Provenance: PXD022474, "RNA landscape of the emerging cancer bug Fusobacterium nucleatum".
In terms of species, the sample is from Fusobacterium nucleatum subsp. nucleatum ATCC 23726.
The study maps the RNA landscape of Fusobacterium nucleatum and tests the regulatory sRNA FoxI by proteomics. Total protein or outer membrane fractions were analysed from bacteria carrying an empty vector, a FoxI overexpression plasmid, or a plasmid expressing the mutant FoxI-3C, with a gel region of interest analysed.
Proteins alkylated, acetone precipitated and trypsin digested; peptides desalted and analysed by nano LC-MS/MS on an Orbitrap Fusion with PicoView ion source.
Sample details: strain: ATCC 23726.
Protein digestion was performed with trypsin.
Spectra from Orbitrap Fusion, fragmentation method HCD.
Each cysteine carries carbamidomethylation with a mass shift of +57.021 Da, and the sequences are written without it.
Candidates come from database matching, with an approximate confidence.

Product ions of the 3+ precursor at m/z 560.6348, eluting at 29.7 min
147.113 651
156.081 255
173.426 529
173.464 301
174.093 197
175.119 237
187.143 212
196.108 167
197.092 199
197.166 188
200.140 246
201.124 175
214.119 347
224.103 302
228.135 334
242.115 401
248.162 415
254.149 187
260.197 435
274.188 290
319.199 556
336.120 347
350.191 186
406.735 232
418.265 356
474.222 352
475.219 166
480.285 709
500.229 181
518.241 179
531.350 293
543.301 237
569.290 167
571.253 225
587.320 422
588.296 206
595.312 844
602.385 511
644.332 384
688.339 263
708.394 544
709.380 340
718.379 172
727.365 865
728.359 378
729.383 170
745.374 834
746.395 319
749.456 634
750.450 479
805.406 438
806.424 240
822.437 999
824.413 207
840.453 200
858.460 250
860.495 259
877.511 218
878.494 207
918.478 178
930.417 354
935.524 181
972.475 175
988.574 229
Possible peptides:
1. KTDEIGTLNLN(deam)GYIK	0.99
Matched intensity: 41%
Cleavages seen: 9 of 14
Source protein: Efflux transporter, RND family, MFP subunit (HMPREF0397_1343, D5RDQ8)
Residues whose order the peaks leave open: K1-E4, I5-G6, G12-Y13
Ions assigned:
- y1, 147.113
- y2, 260.197
- y4, 480.285
- y5, 595.312
- y6, 708.394
- y7, 822.437
- y8, 935.524
- b4, 474.222
- b6, 644.332
- b7, 745.374
- b8, 858.460
- b10(2+), 543.301
- y7-17, 805.406
- b5-18, 569.290
- b7-18, 727.365
- b7-17, 728.359
- b8-18, 840.453
- int(N(deam)GY), 336.120